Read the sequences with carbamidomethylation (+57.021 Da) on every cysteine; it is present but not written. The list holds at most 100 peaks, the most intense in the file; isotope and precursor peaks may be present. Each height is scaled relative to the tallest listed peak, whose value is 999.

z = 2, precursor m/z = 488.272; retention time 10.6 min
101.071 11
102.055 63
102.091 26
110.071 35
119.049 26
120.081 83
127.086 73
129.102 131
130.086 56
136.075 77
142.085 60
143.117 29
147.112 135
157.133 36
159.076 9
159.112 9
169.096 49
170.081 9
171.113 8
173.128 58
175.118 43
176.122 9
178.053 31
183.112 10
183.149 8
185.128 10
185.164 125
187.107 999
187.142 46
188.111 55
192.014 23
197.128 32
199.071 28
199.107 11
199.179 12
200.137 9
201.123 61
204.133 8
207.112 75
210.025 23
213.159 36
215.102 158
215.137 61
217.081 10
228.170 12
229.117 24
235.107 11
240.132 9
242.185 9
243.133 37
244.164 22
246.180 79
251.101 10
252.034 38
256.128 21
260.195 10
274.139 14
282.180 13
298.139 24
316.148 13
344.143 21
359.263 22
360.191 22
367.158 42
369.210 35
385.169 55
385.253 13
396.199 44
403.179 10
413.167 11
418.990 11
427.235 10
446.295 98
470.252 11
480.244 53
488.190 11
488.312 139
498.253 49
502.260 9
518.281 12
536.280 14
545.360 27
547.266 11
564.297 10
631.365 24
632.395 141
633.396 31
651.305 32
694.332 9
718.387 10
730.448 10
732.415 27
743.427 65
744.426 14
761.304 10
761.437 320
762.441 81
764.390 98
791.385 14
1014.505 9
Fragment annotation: 102.06 immonium E | 129.10 y1-H2O | 130.09 y1-NH3 | 147.11 y1 | 173.13 int SI-CO | 183.11 int SI-H2O | 185.16 int IV-CO | 187.11 a2 | 188.11 a2 13C | 199.07 int ES-H2O | 201.12 int SI | 213.16 int IV | 215.10 b2 | 215.14 y4-NH3++ | 217.08 int ES | 228.17 y2-H2O | 229.12 int VE | 246.18 y2 | 256.13 int SVS-H2O | 274.14 int SVS | 316.15 a3 | 344.14 b3 | 359.26 y3 | 403.18 int ESVS | 413.17 b4-H2O | 446.30 y4 | 545.36 y5 | 632.40 y6 | 633.40 y6 13C | 743.43 y7-H2O | 744.43 y7-H2O 13C | 761.44 y7 | 762.44 y7 13C
Peptide call: DVESVSIVK
ID confidence: near certain
Formula: C42H74N10O16 | Protein: Protein disulfide-isomerase 2 (pdi2, Q54EN4) | Residues: 425-433 | Order not fixed by the main ion series: D1-V2

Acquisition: The study's record names Dictyostelium discoideum and Salmonella enterica subsp. enterica serovar Typhimurium str. 14028S. The sample: fraction: gel slice 2. Protease: trypsin. Instrument and fragmentation method: Q Exactive, HCD.